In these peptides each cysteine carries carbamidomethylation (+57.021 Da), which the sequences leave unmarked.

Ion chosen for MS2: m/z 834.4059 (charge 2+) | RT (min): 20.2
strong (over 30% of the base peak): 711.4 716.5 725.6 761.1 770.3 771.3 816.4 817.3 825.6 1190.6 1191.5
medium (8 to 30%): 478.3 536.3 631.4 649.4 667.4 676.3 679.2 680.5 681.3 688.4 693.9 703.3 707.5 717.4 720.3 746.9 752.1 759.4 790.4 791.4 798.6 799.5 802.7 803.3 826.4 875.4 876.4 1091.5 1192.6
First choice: VAHNQVAADNAVSTAAE, strong, 90%
Modified residues: none | Molecular formula: C68H110N22O27 | Intensity explained: 36% | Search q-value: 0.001 | Residues whose order the peaks leave open: V1-V6, D9-A11, S13-A15
Peak annotations: y5 = 478.3 | b6-H2O = 631.4 | b6 = 649.4 | b7-NH3 = 703.3 | b7 = 720.3 | b15(2+) = 725.6 | b16(2+) = 761.1 | b8 = 791.4 | prec-H2O(2+) = 825.6 | b11 = 1091.5 | b12 = 1190.6 | b12 iso1 = 1191.5

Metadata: MS instrument: Orbitrap Fusion ETD | fragmentation: CID. The fragment scans are low resolution (about ±0.5 m/z). These are synthetic peptides, not a digest.